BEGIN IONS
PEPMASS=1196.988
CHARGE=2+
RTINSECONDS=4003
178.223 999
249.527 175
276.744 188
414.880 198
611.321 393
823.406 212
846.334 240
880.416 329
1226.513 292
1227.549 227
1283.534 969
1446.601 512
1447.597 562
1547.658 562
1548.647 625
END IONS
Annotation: 611.321 -> y5, 823.406 -> y7, 846.334 -> b6, 880.416 -> y8, 1226.513 -> y11, 1283.534 -> y12, 1446.601 -> y13, 1447.597 -> y13 M+1, 1547.658 -> y14
Proposed sequence: (+42.01)-MDGEEK(+114.04)TYGGC(+57.02)EGPDAMYVK [fairly high, 90%]
Mods: acetylation on the N-terminus, a diglycine remnant of ubiquitin on K6 and carbamidomethylation on C11 | Calculated monoisotopic mass: 2391.9657 Da | Backbone bonds with an ion: 7 of 19 | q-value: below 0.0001 | Organism: Homo sapiens | Residues whose order the peaks leave open: M1-K6, G10-E12, P14-D15, A16-K20

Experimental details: The specimen is from Homo sapiens. Sample details: strain: HEK293T; material: cells; genotype: mysterin wild type overexpression; extract: K-ε-GG ubiquitin remnant peptide enrichment. For digestion, trypsin was used. These are HCD spectra acquired on Orbitrap Fusion Lumos.